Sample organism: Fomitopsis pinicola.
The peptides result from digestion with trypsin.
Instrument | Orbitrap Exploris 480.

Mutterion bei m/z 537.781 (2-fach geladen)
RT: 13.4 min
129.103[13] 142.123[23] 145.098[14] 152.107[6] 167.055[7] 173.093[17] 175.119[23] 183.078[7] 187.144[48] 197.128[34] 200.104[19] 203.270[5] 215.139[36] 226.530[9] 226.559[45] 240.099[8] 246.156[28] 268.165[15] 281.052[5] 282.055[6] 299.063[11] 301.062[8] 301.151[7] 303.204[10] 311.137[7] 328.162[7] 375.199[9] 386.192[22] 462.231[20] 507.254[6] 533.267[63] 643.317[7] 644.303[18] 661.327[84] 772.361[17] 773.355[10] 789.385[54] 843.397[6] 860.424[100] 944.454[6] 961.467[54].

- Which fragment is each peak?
  - 175.119: y1
- 246.156: y2
- 375.199: y3
- 462.231: y4
- 533.267: y5
- 661.327: y6
- 789.385: y7
- 860.424: y8
- 961.467: y9
- 215.139: b2
- 643.317: y6-18
- 644.303: y6-17
- 772.361: y7-17
- 386.192: y7-18^2
- 843.397: y8-17
- 197.128: b2-18
- 268.165: b3-18
- 187.144: a2
- 145.098: internal-TA-28
- 173.093: internal-TA
- 200.104: internal-AQ
- 301.151: internal-TAQ
- 328.162: internal-AQQ

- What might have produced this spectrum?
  {"ITAQQASEAR": "99%"}

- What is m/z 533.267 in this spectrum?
  m/z 533.267, ion y5, the last 5 residues (ASEAR), charge 1+.

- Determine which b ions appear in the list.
  b2.